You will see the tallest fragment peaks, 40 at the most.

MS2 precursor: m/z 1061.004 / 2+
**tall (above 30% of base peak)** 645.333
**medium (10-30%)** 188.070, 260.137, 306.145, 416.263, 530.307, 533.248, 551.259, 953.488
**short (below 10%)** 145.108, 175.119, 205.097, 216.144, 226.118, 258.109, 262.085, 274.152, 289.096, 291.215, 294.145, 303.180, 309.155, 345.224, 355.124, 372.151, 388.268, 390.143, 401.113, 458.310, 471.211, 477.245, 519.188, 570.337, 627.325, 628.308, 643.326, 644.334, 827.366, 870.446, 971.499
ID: (itraq4)-ASLNDPQTVTC(cam)QENLTW
Est. probability: 0.99
Also possible: n/a
PTMs: an iTRAQ 4-plex tag on the N-terminus and carbamidomethylation on C11
Molecular formula: C87[13C]3H141N24[15N]O32S
Calculated monoisotopic mass: 2119.9966 Da
Share of listed intensity explained: 64%
Bonds covered: 9 of 16
Protein's organism: Mus musculus
Residues whose order the peaks leave open: P6-Q7, V9-L15
Identified fragments: whole tag at 145.108 | y1 at 205.097 | b1 at 216.144 | PQ internal at 226.118 | QE internal at 258.109 | TC(cam) internal at 262.085 | C(cam)Q internal at 289.096 | b2 at 303.180 | y2 at 306.145 | QEN internal at 372.151 | a3 at 388.268 | TC(cam)Q internal at 390.143 | b3 at 416.263 | TC(cam)QE internal at 519.188 | b4 at 530.307 | b5-H2O at 627.325 | b5-NH3 at 628.308 | b5 at 645.333 | b7 at 870.446 | b8-H2O at 953.488 | b8 at 971.499

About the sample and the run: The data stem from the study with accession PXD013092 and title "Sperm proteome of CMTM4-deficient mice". Sample species: Mus musculus. The sample: material: sperm; itraq mix: Cmtm4 knockout and wild type. Proteins were cut into peptides with trypsin. Spectra were acquired on Q Exactive.